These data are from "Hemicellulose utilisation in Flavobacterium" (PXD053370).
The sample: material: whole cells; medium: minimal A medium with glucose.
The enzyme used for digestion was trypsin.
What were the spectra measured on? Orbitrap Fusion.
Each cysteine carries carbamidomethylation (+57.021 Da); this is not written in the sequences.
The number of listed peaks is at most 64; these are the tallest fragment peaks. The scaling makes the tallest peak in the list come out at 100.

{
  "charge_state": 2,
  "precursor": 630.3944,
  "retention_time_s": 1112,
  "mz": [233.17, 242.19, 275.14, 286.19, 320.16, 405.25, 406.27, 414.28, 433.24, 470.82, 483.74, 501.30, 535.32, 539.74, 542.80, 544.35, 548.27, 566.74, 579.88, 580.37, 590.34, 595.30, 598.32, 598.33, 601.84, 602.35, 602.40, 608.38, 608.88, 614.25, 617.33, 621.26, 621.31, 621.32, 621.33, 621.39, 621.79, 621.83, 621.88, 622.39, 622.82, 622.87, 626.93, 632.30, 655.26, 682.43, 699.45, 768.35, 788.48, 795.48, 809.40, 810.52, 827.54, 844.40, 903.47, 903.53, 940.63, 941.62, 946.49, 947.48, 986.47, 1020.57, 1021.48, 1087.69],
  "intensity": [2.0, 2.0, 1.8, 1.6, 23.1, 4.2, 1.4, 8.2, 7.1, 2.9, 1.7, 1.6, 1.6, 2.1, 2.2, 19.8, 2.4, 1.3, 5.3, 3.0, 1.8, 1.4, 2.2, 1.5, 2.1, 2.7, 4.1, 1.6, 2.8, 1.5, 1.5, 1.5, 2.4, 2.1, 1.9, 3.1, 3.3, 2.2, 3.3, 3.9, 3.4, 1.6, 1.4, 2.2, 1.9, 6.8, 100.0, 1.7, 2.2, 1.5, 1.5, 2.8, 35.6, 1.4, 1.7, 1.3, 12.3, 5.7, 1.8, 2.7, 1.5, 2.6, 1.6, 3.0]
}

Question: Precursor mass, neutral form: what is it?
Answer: 1258.774 Da, found by subtracting 1.00728 from the m/z and multiplying the difference by 2.

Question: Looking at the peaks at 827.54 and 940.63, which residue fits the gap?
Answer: The separation is 113.09, consistent with leucine or isoleucine (L/I) at residue mass 113.08.

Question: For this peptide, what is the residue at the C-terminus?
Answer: Arginine, symbol R.

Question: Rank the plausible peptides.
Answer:
- TAFIKPSVIKR (prob. 0.99)

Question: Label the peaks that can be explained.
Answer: 602.40 [y5] | 699.45 [y6] | 827.54 [y7] | 414.28 [y7^2] | 940.63 [y8] | 470.82 [y8^2] | 1087.69 [y9] | 544.35 [y9^2] | 579.88 [y10^2] | 320.16 [b3] | 433.24 [b4] | 286.19 [y2-NH3] | 682.43 [y6-NH3] | 810.52 [y7-NH3] | 405.25 [a4] | 621.39 [precursor-H2O^2] | 621.88 [precursor-NH3^2] | 242.19 [internal IK] | 622.39 [precursor-NH3^2+i]

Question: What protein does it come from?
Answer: Small ribosomal subunit protein bS21 (rpsU, A0A444W0Y1, Flavobacterium anhuiense), residues 36 to 46.

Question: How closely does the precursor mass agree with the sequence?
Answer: We calculate m/z 630.3953, so the error is -1.5 ppm.